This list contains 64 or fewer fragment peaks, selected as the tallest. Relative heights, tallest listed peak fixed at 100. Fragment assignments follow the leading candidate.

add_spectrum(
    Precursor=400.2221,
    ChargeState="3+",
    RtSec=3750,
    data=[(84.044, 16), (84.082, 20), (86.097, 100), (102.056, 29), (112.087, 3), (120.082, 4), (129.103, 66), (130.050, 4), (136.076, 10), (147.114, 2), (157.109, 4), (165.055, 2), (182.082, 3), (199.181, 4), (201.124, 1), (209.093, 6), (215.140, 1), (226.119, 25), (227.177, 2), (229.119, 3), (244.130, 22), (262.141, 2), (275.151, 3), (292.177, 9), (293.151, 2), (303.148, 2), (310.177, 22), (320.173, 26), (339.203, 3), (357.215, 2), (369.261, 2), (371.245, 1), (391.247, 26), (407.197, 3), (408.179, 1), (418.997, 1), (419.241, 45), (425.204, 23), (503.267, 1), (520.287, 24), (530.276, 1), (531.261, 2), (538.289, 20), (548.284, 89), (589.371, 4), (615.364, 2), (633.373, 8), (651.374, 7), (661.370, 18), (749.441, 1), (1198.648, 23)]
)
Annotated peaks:
| m/z | ion |
|---|---|
| 182.082 | y1 |
| 310.177 | y2 |
| 425.204 | y3 |
| 538.289 | y4 |
| 651.374 | y5 |
| 320.173 | b2 |
| 419.241 | b3 |
| 548.284 | b4 |
| 661.370 | b5 |
| 293.151 | y2-17 |
| 407.197 | y3-18 |
| 408.179 | y3-17 |
| 303.148 | b2-17 |
| 530.276 | b4-18 |
| 531.261 | b4-17 |
| 292.177 | a2 |
| 391.247 | a3 |
| 520.287 | a4 |
| 633.373 | a5 |
| 1198.648 | precursor |
| 199.181 | int LL-28 |
| 201.124 | int VE-28 |
| 227.177 | int LL |
| 229.119 | int VE |
| 244.130 | int DK |
| 357.215 | int LDK |
| 84.044 | immonium E-18 |
| 84.082 | immonium K-17 |
| 86.097 | immonium L/I |
| 102.056 | immonium E |
| 112.087 | immonium R-17 |
| 136.076 | immonium Y |
Ranked matches:
1. RYVELLDKY, secure
Formula: C56H87N13O16; Precursor mass error: +4.2 ppm; Backbone bonds with an ion: 7 of 8; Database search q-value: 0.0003; Neutral mass: 1197.644 Da; Order taken from the database: R1-Y2

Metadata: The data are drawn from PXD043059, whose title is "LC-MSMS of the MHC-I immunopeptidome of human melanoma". The sample originates from Homo sapiens. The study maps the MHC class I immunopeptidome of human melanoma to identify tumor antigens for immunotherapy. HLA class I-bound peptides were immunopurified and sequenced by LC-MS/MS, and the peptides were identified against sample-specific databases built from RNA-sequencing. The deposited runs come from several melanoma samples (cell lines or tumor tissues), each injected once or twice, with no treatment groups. Sample details: extract: MHC class I immunoprecipitated peptides. A protease was not used on the sample before the peptides were measured. Instrument used: orbitrap.